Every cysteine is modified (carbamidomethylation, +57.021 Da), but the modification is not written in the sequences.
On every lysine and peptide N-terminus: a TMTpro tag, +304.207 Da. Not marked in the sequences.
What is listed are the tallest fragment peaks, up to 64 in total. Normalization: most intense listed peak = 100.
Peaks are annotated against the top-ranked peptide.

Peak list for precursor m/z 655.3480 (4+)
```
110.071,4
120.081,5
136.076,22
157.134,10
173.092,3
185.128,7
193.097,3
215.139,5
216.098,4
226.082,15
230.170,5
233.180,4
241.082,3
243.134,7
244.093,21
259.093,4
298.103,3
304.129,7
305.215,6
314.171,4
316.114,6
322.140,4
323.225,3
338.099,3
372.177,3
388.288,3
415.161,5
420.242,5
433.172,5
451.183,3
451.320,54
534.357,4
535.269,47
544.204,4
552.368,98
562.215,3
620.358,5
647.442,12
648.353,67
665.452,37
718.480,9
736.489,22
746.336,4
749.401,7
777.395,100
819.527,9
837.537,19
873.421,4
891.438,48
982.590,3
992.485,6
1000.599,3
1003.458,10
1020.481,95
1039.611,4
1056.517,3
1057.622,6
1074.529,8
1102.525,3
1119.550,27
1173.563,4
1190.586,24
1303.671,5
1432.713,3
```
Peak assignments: imm(Y) 136.076, int. AL-CO 157.134, int. TA 173.092, int. AL 185.128, int. LT 215.139, int. EN-CO 216.098, int. EN-H2O 226.082, int. EE-H2O 241.082, int. LE 243.134, int. EN 244.093, int. EE 259.093, int. EEG-H2O 298.103, int. GYT-H2O 304.129, tag ion 305.215, int. ALE 314.171, int. EEG 316.114, int. GYT 322.140, int. LEE 372.177, b1 420.242, int. EGYT 451.183, y1 451.320, y2-H2O 534.357, b2 535.269, y2 552.368, a3 620.358, y3-H2O 647.442, b3 648.353, y3 665.452, y4-H2O 718.480, y4 736.489, a4 749.401, b4 777.395, y5-H2O 819.527, y5 837.537, b5-H2O 873.421, b5 891.438, y6-H2O 982.590, a6 992.485, y6 1000.599, b6-NH3 1003.458, b6 1020.481, y7-H2O 1039.611, y7 1057.622, b7-NH3 1102.525, b7 1119.550, b8-NH3 1173.563, b8 1190.586, b9 1303.671, b10 1432.713
Match: DDLENEVALEEGYTALTK
P(correct): 99%
Modifications: only the fixed ones | Molecular formula: C102[13C]14H186N22[15N]4O41 | Calculated monoisotopic mass: 2617.3620 Da | Precursor error: +0.3 ppm | Cleavages seen: 17 of 17 | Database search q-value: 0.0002 | Organism: Rattus norvegicus | Observed mass: 2617.363 Da | Stretches of unproven order: none

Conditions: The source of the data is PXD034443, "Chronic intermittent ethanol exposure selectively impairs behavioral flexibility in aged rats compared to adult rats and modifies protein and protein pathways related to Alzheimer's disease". Organism: Rattus norvegicus. Experimental condition: material: hippocampus; time: aged (70 weeks old at start); tmt mix: ethanol gavage and water gavage rats; fraction: 11. The proteins were cleaved with trypsin. Spectra from Q Exactive HF.